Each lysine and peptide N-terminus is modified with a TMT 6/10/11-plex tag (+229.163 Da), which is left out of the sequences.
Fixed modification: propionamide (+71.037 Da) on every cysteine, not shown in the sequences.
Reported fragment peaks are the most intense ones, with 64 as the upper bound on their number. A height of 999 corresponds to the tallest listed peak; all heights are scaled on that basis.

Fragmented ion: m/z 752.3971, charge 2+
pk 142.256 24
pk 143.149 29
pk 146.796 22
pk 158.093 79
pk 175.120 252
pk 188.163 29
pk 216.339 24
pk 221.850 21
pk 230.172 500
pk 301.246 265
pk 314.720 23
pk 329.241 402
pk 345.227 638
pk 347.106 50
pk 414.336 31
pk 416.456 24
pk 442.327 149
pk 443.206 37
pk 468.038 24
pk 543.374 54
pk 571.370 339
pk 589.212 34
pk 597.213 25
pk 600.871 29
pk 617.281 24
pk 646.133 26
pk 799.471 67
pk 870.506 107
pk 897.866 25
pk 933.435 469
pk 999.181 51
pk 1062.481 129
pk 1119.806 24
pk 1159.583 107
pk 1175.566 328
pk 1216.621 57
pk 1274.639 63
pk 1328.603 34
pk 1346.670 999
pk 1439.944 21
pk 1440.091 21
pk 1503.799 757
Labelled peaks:
mz,ion
175.120,y1
345.227,y3
933.435,y8
1062.481,y9
1175.566,y10
329.241,b1
442.327,b2
571.370,b3
799.471,b5
870.506,b6
1159.583,b8
158.093,y1-NH3
617.281,y5-NH3
301.246,a1
414.336,a2
543.374,a3
1503.799,prec
347.106,internal-CDG
230.172,cleaved tag
Proposed sequence: VIEPMACDGLR (prob. 99%)
PTMs: only the fixed ones
Elemental formula: C61[13C]4H111N16[15N]O19S2
Monoisotopic mass: 1502.7788 Da
Mass error: +0.6 ppm
Share of listed intensity explained: 74%
Cleavages seen: 7 of 10
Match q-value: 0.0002
Taxon: Mus musculus
Observed mass: 1502.780 Da
Stretches of unproven order: P4-M5, C7-D8, G9-L10

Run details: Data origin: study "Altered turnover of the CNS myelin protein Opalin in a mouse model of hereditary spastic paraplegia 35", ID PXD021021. The biological material was derived from Mus musculus. The study asks how loss of fatty acid 2-hydroxylase (FA2H), the cause of spastic paraplegia 35, changes the protein make-up of central nervous system myelin. Brain myelin from wild-type and FA2H knockout mice aged 6, 13 and 17 months was compared by TMT-labelled quantitative proteomics. Sample details: material: brain myelin; mixed conditions: wild type and FA2H knockout at 6, 13 and 17 months. Enzyme used for proteolysis: trypsin. Measurements were performed with LTQ Orbitrap Velos as the instrument. Multiply charged fragments may be listed at their singly charged m/z, since the data were charge-deconvoluted.